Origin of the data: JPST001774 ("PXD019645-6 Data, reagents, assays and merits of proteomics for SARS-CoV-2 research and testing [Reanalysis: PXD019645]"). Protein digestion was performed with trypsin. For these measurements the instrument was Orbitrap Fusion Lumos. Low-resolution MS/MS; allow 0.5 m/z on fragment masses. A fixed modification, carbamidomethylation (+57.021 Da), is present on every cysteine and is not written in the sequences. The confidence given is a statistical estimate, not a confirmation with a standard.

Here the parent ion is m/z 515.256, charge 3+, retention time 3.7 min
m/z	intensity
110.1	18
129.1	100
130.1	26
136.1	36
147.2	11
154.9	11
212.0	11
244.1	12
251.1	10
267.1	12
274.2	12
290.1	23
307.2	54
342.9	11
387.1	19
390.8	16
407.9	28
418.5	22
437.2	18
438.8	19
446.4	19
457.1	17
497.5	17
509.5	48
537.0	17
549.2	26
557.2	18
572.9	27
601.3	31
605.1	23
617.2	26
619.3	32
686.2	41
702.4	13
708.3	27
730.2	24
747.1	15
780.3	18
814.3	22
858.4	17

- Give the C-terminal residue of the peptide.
  Lysine (K).

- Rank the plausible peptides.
  RDDETIKEHLCK, 99%

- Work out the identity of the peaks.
  110.1 (imm(H)); 129.1 (a(1)+ or y(1)-H2O+); 147.2 (y(1)+); 244.1 (a(2)+); 290.1 (y(2)-NH3+); 307.2 (y(2)+); 387.1 (b(3)+); 407.9 (y(6)++); 509.5 (precursor-H2O+++); 557.2 (y(4)+); 617.2 (b(5)+); 619.3 (b(10)++); 686.2 (y(5)+); 730.2 (b(6)+); 814.3 (y(6)+); 858.4 (b(7)+)

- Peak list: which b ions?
  b3, b5, b6, b7 and b10.